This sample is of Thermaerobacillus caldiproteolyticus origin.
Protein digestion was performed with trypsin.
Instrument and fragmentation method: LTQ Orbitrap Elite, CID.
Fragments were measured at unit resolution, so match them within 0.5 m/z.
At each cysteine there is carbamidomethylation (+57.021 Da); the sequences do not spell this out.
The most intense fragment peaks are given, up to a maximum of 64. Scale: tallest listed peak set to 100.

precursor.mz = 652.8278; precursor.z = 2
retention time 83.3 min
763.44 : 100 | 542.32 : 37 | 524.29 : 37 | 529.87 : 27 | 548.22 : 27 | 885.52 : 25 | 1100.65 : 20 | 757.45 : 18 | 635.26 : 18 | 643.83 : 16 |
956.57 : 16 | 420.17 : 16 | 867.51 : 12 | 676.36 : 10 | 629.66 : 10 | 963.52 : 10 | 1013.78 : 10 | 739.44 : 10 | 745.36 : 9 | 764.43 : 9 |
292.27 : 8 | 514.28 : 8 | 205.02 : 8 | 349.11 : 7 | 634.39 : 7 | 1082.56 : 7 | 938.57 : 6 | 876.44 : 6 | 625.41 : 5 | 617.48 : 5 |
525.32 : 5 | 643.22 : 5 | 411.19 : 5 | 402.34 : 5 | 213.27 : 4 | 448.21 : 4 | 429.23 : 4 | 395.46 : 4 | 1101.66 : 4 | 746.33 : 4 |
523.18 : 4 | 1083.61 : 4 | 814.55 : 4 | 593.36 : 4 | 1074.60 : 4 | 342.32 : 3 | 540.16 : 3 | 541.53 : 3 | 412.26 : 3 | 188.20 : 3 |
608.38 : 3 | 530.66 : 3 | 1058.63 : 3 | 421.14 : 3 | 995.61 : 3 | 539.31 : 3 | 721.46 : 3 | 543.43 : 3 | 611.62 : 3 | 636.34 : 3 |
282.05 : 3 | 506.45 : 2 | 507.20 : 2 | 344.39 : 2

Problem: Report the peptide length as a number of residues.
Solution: 13 residues in total.

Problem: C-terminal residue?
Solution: W, tryptophan.

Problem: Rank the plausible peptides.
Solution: VLESISQGAAGSW, probability 99%

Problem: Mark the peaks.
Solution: y1 205.02, b2 213.27, y2 292.27, b3 342.32, y3 349.11, b4-H2O 411.19, y4 420.17, y4 13C 421.14, b4 429.23, a5 514.28, b5-H2O 524.29, b5-H2O 13C 525.32, b5 542.32, b5 13C 543.43, y6 548.22, precursor-H2O++ 643.83, y7 676.36, b7-H2O 739.44, y8-H2O 745.36, b7 757.45, y8 763.44, y8 13C 764.43, b8 814.55, b9-H2O 867.51, y9 876.44, b9 885.52, b10-H2O 938.57, b10 956.57, y10 963.52, b11-H2O 995.61, b11 1013.78, y11-H2O 1074.60, b12-H2O 1082.56, b12 1100.65, b12 13C 1101.66